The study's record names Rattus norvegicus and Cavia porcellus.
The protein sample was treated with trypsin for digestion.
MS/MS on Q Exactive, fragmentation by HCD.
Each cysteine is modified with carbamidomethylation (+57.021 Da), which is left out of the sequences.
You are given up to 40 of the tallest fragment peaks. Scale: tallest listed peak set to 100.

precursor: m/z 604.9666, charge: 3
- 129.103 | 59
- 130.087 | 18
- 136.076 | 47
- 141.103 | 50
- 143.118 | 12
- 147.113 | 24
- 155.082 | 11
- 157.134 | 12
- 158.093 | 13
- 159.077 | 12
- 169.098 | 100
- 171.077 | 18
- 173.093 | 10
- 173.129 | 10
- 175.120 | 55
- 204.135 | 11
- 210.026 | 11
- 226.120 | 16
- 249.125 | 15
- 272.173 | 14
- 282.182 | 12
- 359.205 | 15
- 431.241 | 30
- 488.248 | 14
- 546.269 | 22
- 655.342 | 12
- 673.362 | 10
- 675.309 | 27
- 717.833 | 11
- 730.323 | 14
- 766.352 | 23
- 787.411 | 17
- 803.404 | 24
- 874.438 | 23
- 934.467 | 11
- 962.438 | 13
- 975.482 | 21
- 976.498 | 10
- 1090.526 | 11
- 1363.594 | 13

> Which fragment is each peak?
141.103 = a2; 155.082 = int. TA-H2O; 158.093 = y1-NH3; 169.098 = b2; 173.093 = int. TA; 175.120 = y1; 226.120 = int. PAG; 282.182 = b3; 431.241 = y4; 488.248 = y9(2+); 546.269 = y5; 675.309 = y6; 717.833 = y14(2+); 766.352 = y15(2+); 803.404 = y7; 874.438 = y8; 975.482 = y9; 1090.526 = y10; 1363.594 = y13

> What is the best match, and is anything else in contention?
PALPAGSEDTAKEDAANR
P(correct): 0.99
Alternatives: none

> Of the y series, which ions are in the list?
y1, y4, y5, y6, y7, y8, y9, y10, y13, y14 and y15.

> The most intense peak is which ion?
Peak at m/z 169.098, assigned b2: the first 2 residues (PA), charge 1+.